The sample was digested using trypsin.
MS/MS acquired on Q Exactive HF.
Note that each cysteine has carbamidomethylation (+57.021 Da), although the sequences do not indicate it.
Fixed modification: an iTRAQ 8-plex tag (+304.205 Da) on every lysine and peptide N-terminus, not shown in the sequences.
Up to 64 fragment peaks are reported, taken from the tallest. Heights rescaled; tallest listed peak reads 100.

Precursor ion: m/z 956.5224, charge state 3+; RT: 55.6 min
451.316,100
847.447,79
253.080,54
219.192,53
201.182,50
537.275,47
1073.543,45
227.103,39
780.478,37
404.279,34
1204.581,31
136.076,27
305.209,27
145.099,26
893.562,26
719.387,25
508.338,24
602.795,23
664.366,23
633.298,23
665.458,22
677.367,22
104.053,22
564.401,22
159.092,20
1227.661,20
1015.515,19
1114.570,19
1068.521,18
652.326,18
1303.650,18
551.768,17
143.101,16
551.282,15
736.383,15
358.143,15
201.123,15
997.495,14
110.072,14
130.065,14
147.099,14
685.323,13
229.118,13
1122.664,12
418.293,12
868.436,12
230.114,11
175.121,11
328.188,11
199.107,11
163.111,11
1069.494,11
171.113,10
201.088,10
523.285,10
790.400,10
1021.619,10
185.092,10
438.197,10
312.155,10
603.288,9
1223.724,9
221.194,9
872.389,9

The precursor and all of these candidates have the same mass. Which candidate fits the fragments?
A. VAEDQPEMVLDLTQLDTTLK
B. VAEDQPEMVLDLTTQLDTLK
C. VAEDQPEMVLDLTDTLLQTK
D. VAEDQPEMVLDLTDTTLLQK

Answer: B

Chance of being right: 0.99
Ion assignments: 451.316 [y1], 847.447 [b5], 1073.543 [b7], 780.478 [y4], 404.279 [b1], 1204.581 [b8], 893.562 [y5], 719.387 [b4], 665.458 [y3], 104.053 [imm M], 564.401 [y2], 1303.650 [b9], 358.143 [PEM internal], 685.323 [PEMVLD internal], 1122.664 [y7], 328.188 [VLD internal], 1021.619 [y6], 1223.724 [y8]